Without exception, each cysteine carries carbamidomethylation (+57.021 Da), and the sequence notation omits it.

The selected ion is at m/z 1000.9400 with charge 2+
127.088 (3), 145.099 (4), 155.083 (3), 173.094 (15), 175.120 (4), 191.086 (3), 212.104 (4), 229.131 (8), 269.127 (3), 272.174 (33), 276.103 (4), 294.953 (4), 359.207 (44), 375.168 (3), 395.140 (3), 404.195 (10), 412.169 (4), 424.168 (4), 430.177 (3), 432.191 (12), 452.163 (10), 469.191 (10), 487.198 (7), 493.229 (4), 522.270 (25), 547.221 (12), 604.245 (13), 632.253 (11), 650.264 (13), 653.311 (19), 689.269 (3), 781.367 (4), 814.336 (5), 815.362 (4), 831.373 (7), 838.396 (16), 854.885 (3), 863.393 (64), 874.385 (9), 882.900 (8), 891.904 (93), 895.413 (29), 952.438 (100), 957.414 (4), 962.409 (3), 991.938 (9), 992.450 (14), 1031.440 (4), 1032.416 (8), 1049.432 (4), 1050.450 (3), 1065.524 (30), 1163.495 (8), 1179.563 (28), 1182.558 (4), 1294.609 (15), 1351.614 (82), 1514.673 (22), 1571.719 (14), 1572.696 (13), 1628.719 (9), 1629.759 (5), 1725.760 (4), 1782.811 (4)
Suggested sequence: SMGPGGYGDNLGGGQMYSPR
Confidence: firm
Chemical formula: C83H125N25O29S2; Monoisotopic mass: 1999.8516 Da; Precursor mass error: +6.9 ppm; Bonds covered: 19 of 19; Protein: Pre-B-cell leukemia transcription factor 2 (PBX2, P40425); Residues: 378-397; Organism: Homo sapiens; Precursor neutral mass: 1999.865 Da
Marked peaks:
175.120	y1
272.174	y2
359.207	y3
522.270	y4
653.311	y5
781.367	y6
838.396	y7
895.413	y8
952.438	y9
1065.524	y10
1179.563	y11
1294.609	y12
1351.614	y13
1514.673	y14
1571.719	y15
1628.719	y16
1725.760	y17
863.393	y17 2+
1782.811	y18
891.904	y18 2+
957.414	y19 2+
276.103	b3
430.177	b5
487.198	b6
650.264	b7
1049.432	b11
1163.495	b13
854.885	y17-NH3 2+
882.900	y18-H2O 2+
412.169	b5-H2O
469.191	b6-H2O
632.253	b7-H2O
689.269	b8-H2O
1031.440	b11-H2O
1032.416	b11-NH3
191.086	a2
991.938	p-H2O 2+
127.088	internal-GP-CO
155.083	internal-GP
212.104	internal-GPG
269.127	internal-GPGG
375.168	internal-PGGY
432.191	internal-PGGYG
547.221	internal-PGGYGD

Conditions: Taxon: Homo sapiens. These are HCD spectra.